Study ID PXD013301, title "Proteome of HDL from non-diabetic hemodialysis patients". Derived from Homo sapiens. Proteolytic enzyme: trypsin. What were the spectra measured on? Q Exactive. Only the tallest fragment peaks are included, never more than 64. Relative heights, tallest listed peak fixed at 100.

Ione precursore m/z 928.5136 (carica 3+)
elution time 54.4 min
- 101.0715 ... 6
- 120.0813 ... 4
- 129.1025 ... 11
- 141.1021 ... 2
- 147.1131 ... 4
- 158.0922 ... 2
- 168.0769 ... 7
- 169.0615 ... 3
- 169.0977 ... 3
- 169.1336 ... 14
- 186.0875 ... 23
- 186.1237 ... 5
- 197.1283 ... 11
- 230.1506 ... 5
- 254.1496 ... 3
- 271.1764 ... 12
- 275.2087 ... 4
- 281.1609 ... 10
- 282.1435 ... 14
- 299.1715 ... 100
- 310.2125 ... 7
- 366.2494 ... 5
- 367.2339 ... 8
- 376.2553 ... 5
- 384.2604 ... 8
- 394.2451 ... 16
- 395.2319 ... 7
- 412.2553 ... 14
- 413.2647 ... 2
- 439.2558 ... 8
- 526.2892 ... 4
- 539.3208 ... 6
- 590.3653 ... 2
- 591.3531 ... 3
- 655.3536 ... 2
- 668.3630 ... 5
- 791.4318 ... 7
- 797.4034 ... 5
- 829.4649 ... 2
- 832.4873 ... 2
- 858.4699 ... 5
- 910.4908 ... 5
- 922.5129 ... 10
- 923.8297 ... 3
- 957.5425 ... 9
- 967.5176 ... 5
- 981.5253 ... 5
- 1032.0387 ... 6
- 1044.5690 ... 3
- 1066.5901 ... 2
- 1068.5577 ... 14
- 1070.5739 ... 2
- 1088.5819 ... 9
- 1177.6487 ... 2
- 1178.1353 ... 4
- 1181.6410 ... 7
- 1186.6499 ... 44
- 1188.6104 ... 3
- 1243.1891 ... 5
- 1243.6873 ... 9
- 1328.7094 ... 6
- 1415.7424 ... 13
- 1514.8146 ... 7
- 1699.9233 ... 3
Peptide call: QGLLPVLESFK[Carbamidomethyl]VSFLSALEEYTKK
Probability: 0.90
Alternative assignments: n/a
Elemental formula: C130H207N29O38
Calculated mass: 2782.5157 Da
Share of listed intensity explained: 88%
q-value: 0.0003
Organism: Homo sapiens
Measured neutral mass: 2782.519 Da
Order taken from the database: Q1-G2, P5-V6, S9-F10
Annotation: a(1) 101.07; immonium F 120.08; y(1)-H2O 129.10; y(1) 147.11; a(2) 158.09; b(2)-H2O 168.08; b(2)-NH3 169.06; internal-PV-CO 169.13; b(2) 186.09; internal-PV 197.13; internal-TK 230.15; a(3) 271.18; y(2) 275.21; b(3)-H2O 281.16; b(3)-NH3 282.14; b(3) 299.17; internal-LPV 310.21; y(3) 376.26; a(4) 384.26; b(4)-H2O 394.25; b(4)-NH3 395.23; b(4) 412.26; internal-PVLE 439.26; internal-PVLES 526.29; y(4) 539.32; b(6)-H2O 590.37; b(6)-NH3 591.35; y(5) 668.36; y(6) 797.40; b(8)-H2O 832.49; y(7) 910.49; prec-H2O 3+ 922.51; y(16) 2+ 967.52; y(8) 981.53; y(17) 2+ 1032.04; b(10)-H2O 1066.59; y(9) 1068.56; y(18) 2+ 1088.58; y(20)-NH3 2+ 1178.14; y(10) 1181.64; y(20) 2+ 1186.65; y(21) 2+ 1243.19; y(21) 2+ isotope 1243.69; y(11) 1328.71; y(12) 1415.74; y(13) 1514.81; y(14) 1699.92